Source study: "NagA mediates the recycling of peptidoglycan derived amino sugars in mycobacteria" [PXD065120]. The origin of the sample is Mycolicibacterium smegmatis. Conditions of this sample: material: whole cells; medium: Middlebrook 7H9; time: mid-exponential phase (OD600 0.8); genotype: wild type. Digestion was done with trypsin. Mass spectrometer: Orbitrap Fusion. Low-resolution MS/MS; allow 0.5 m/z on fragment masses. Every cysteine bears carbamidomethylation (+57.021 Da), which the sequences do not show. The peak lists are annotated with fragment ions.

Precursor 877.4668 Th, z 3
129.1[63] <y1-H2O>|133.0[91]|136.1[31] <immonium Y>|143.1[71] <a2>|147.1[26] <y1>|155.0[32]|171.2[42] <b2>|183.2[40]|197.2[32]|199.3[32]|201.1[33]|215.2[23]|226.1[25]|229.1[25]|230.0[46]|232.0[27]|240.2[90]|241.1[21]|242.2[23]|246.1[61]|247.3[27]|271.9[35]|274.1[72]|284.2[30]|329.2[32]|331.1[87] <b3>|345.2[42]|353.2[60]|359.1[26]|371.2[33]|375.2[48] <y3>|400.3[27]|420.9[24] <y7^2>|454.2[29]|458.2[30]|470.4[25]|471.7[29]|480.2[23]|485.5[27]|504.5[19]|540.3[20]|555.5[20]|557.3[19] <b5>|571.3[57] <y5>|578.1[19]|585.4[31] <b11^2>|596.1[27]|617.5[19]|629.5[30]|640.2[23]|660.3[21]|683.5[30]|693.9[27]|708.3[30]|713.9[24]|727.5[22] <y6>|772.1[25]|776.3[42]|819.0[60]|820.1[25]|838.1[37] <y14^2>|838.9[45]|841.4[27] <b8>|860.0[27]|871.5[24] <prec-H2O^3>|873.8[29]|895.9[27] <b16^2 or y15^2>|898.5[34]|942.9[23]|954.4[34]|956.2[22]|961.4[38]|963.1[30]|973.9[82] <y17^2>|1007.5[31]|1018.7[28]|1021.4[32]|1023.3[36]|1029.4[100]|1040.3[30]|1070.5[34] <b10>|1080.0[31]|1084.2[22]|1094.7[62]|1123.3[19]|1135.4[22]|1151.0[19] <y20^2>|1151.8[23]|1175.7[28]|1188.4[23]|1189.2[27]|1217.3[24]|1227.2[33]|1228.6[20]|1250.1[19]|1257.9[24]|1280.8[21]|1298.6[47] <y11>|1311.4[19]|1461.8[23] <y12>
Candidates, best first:
#1 VACLLQGVDNVYETDLLRPVIDK, 99%
Mass error: +0.0 ppm
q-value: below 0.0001
From protein: Alanine--tRNA ligase (alaS, A0QWQ4)
Location: 237-259
Organism: Mycolicibacterium smegmatis
Residues the ladder does not order: V1-A2, G7-V8, E13-L16, P19-V20, I21-D22